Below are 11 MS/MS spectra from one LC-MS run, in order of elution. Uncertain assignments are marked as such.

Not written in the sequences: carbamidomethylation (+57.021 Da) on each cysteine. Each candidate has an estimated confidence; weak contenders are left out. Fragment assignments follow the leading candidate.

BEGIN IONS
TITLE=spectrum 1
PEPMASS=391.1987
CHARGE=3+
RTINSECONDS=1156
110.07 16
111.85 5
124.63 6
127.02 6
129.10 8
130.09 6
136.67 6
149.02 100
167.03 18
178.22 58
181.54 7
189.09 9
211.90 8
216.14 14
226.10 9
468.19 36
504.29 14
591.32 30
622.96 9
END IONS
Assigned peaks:
y3 +SK(gg)R: 504.29
y4 +S: 591.32
b4: 468.19
imm(H): 110.07
Potential peptides:
#1 HSQDLSSK(gg)R (confidence 0.90)
Theoretical neutral mass: 1170.5741 Da; Matched intensity: 26%; Precursor neutral mass: 1170.574 Da

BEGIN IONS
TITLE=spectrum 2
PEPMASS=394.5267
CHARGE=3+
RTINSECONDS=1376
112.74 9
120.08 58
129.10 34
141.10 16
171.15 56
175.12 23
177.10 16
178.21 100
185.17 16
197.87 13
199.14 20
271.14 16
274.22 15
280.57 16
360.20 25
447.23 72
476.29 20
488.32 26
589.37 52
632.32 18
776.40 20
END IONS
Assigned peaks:
y1 +R: 175.12
y3 +GQ: 360.20
y4 +S: 447.23
y6 +SK(gg): 776.40
imm(F): 120.08
Potential peptides:
#1 SGFNSK(gg)SGQR (confidence 0.90)
Theoretical neutral mass: 1180.5585 Da; Matched intensity: 31%; Precursor neutral mass: 1180.558 Da

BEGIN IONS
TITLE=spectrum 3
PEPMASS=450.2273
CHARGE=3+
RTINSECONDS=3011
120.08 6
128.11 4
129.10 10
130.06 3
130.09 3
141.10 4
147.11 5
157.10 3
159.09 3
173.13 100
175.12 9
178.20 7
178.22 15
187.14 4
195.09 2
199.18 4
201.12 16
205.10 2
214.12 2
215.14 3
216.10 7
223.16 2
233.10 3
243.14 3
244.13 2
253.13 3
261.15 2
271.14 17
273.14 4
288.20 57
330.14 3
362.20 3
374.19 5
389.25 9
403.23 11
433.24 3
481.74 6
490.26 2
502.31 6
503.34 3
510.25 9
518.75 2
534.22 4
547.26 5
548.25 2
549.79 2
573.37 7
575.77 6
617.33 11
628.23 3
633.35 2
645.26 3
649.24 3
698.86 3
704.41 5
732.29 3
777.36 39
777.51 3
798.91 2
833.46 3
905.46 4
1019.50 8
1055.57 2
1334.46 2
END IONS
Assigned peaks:
y1 +K: 147.11
y2 +K(gg): 389.25
y4 +AI: 573.37
y5 +M: 704.41
y6 +E: 833.46
b2 +SQ: 216.10
b3 +N: 330.14
b5 +WE: 645.26
y1-18: 129.10
y1-17: 130.09
b5-17: 628.23
imm(W): 159.09
Potential peptides:
#1 SQNWEMAIK(gg)K (confidence 0.85)
Theoretical neutral mass: 1347.6605 Da; Matched intensity: 12%; Precursor neutral mass: 1347.660 Da

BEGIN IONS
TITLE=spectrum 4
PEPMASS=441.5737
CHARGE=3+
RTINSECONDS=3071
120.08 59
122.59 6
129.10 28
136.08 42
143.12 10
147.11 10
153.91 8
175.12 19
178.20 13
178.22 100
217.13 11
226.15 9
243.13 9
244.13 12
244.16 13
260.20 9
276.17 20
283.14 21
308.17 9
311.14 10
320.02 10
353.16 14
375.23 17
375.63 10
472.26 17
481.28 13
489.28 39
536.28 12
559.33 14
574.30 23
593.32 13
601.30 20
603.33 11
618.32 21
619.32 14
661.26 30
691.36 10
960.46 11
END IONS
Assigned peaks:
y1 +R: 175.12
y2 +T: 276.17
y3 +V: 375.23
y4 +N: 489.28
y5 +E: 618.32
y4-17: 472.26
y5-17: 601.30
b4-18: 574.30
imm(F): 120.08
Potential peptides:
#1 TK(gg)FTIENVTR (confidence 0.99)
Theoretical neutral mass: 1321.6990 Da; Matched intensity: 33%; Precursor neutral mass: 1321.699 Da

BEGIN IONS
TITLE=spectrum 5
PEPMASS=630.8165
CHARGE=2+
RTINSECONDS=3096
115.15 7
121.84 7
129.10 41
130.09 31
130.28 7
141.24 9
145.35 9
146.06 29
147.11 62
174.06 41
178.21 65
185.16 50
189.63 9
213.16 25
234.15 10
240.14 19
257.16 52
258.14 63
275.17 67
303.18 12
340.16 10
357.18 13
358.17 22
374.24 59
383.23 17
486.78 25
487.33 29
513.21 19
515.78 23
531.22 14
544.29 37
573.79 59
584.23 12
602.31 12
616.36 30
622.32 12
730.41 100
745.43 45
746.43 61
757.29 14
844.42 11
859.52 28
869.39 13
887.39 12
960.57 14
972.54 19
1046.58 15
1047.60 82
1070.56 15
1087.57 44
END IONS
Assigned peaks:
y1 +K: 147.11
y2 +Q: 275.17
y3 +V: 374.24
y4 +L: 487.33
y5 +E: 616.36
y6 +N: 730.41
y7 +K(gg): 972.54
y7(2+): 486.78
y8 +D: 1087.57
y8(2+): 544.29
b1 +(ac)-M: 174.06
b3 +DK(gg): 531.22
b6 +NEL: 887.39
y1-18: 129.10
y1-17: 130.09
y2-18: 257.16
y2-17: 258.14
y8-17: 1070.56
b3-18: 513.21
b5-17: 757.29
b6-18: 869.39
a1: 146.06
int LV-28: 185.16
int LV: 213.16
int NEL: 357.18
int DK(gg): 358.17
Potential peptides:
#1 (ac)-MDK(gg)NELVQK (confidence 0.99)
Theoretical neutral mass: 1259.6180 Da; Matched intensity: 63%; Precursor neutral mass: 1259.618 Da

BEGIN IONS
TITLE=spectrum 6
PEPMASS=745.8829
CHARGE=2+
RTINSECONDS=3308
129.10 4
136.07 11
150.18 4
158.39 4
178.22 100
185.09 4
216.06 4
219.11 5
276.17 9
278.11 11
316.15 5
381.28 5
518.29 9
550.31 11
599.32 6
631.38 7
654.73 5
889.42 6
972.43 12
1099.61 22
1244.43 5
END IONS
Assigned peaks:
y2 +TR: 276.17
y4 +LE: 518.29
y5 +L: 631.38
y8 +PEK(gg): 1099.61
y8(2+): 550.31
b2 +YN: 278.11
imm(Y): 136.07
Potential peptides:
#1 YNNPEK(gg)LLETR (confidence 0.99)
Theoretical neutral mass: 1489.7525 Da; Matched intensity: 33%; Precursor neutral mass: 1489.751 Da

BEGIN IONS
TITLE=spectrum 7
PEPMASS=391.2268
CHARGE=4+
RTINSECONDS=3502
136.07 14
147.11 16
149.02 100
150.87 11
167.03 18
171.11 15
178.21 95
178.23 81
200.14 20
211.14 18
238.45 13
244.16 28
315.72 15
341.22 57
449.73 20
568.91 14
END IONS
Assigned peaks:
y1 +K: 147.11
y2 +P: 244.16
y3 +P: 341.22
y3(2+): 171.11
b6(2+): 449.73
imm(Y): 136.07
Potential peptides:
#1 NK(gg)YQIHIPLPPK (confidence 0.90)
Theoretical neutral mass: 1560.8776 Da; Matched intensity: 28%; Precursor neutral mass: 1560.878 Da

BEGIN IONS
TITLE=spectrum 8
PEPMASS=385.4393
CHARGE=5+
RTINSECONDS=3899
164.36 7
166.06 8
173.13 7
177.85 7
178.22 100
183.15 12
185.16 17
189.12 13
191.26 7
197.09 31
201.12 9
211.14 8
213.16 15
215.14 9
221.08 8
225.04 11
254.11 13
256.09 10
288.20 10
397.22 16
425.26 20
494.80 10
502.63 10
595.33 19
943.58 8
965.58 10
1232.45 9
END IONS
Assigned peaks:
y2 +LR: 288.20
y3 +H: 425.26
y9(2+): 595.33
y9(3+): 397.22
b2 +LV: 213.16
a2: 185.16
Potential peptides:
#1 LVIPLVVHSAQK(gg)VHLR (confidence 0.90)
Theoretical neutral mass: 1922.1578 Da; Matched intensity: 24%; Precursor neutral mass: 1922.160 Da

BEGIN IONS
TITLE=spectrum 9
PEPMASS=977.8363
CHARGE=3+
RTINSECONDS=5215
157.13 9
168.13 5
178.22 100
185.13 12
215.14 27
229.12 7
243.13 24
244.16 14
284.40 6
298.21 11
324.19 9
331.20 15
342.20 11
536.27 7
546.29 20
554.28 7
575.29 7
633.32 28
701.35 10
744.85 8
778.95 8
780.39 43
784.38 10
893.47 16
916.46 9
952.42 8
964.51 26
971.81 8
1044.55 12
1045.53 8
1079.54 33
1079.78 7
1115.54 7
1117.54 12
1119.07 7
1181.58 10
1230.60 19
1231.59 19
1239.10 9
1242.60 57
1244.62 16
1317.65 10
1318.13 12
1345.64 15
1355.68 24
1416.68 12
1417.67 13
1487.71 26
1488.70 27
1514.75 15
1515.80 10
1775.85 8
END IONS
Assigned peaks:
y6: 784.38
y10: 1230.60
y11 +D: 1345.64
y12 +A: 1416.68
y13 +A: 1487.71
y21(2+): 1117.54
y24(2+) +SAK(gg): 1317.65
y25(3+) +L: 916.46
b2 +AI: 185.13
b3 +L: 298.21
b10: 1044.55
a2: 157.13
y10 isotope: 1231.59
y12 isotope: 1417.67
Potential peptides:
#1 AILSAK(gg)SSTAISSIAADGEFLHELEEK (confidence 0.90)
Theoretical neutral mass: 2930.4873 Da; Matched intensity: 22%; Precursor neutral mass: 2930.487 Da

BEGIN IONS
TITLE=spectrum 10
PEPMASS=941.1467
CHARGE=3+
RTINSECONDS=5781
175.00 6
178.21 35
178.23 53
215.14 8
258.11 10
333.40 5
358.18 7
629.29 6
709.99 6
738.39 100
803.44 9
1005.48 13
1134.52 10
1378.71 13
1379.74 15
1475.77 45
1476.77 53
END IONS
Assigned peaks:
y6: 803.44
y11: 1378.71
y12 +P: 1475.77
y12(2+): 738.39
b8: 1005.48
b9 +E: 1134.52
b5-18: 629.29
a2: 215.14
int QE: 258.11
int PPY: 358.18
y12 isotope: 1476.77
Potential peptides:
#1 ELFQEMNIELVPPYMIASK(gg)EAVR (confidence 0.60)
Precursor neutral mass: 2820.418 Da

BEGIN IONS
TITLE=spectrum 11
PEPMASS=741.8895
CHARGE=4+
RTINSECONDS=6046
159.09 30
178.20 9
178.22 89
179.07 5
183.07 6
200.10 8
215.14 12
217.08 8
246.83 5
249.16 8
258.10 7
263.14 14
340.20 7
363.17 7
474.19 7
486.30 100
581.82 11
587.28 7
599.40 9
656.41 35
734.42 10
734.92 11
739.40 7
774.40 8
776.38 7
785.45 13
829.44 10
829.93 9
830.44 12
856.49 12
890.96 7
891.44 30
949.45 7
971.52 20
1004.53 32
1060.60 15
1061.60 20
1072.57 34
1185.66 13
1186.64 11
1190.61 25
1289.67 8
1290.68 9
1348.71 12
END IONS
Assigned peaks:
y3 +PK(gg)K: 486.30
y4 +L: 599.40
y5 +G: 656.41
y6 +E: 785.45
y7 +A: 856.49
y8 +D: 971.52
y9 +T: 1072.57
y10 +I: 1185.66
y11 +Y: 1348.71
y13(2+) +AQ: 774.40
b7: 891.44
b8 +L: 1004.53
b9 +W: 1190.61
b10 +V: 1289.67
y14-18(2+): 829.44
y14-17(2+): 829.93
int QA: 200.10
int IT: 215.14
int TD: 217.08
int PK(gg): 340.20
int AQY: 363.17
imm(W): 159.09
y14-17(2+) isotope: 830.44
b10 isotope: 1290.68
Potential peptides:
#1 IKDYLEELWVQAQYITDAEGLPK(gg)K (confidence 0.98)
Theoretical neutral mass: 2963.5280 Da; Matched intensity: 64%; Precursor neutral mass: 2963.529 Da

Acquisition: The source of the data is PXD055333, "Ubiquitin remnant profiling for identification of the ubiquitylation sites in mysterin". The sample comes from Homo sapiens. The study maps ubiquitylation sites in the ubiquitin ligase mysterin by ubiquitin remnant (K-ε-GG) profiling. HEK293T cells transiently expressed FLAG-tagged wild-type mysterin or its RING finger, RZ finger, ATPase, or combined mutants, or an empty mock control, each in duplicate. Sample conditions: strain: HEK293T; material: cells; genotype: mysterin wild type overexpression; extract: K-ε-GG ubiquitin remnant peptide enrichment. The protease used was trypsin. Spectra were acquired by HCD fragmentation; the instrument was Orbitrap Fusion Lumos.